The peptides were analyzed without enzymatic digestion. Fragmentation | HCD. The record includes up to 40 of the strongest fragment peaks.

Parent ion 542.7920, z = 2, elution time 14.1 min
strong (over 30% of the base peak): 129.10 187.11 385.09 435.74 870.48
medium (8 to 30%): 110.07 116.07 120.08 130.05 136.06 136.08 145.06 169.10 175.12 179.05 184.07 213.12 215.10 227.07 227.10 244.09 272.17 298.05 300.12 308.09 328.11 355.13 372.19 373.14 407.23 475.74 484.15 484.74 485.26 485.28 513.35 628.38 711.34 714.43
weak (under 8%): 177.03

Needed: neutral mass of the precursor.
Taking the proton mass 1.00728 off the m/z and then multiplying by 2 gives 1083.569 Da.

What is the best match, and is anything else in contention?
DVGGQDKIRP
ID confidence: 0.99

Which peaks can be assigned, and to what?
187.11 a2
435.74 y8++
870.48 y8
116.07 y1
485.28 y9++
215.10 b2
272.17 y2
513.35 y4
244.09 int(QD)
628.38 y5
407.23 y7++
485.26 b9++
372.19 int(QDK)

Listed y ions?
y1, y2, y4, y5, y7, y8 and y9.